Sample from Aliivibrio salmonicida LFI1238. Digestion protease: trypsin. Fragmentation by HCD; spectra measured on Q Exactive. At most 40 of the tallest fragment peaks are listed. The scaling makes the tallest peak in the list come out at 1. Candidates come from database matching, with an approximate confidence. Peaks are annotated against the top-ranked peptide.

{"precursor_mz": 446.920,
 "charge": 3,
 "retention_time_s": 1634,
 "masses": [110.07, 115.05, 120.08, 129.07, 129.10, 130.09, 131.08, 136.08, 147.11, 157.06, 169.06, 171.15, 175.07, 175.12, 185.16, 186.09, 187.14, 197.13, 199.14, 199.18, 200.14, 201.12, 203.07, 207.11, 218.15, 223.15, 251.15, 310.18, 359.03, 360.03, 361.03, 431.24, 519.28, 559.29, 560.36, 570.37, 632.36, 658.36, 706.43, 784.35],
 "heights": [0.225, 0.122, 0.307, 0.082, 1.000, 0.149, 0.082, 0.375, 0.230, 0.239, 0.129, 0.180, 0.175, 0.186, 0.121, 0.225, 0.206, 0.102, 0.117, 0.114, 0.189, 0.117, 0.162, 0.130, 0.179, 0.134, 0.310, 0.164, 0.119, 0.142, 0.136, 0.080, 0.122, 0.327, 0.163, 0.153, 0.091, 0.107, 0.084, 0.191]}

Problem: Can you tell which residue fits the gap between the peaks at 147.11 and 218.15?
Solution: The difference is 71.04, which corresponds to alanine (A), residue mass 71.04.

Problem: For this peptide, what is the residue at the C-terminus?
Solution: Lysine, K.

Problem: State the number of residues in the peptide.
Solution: The peptide has 12 residues.

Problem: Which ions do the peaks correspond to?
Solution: 147.11: y1 +K | 218.15: y2 +A | 519.28: y5 +TAE | 632.36: y6 +I | 251.15: b2 +HL | 560.36: b5 +PVL | 129.10: y1-H2O | 130.09: y1-NH3 | 200.14: y2-H2O | 201.12: y2-NH3 | 223.15: a2 | 110.07: imm. H

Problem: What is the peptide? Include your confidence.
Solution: HLPVLM[Oxidation]ITAEAK
Posterior probability: 99%
Could also be: -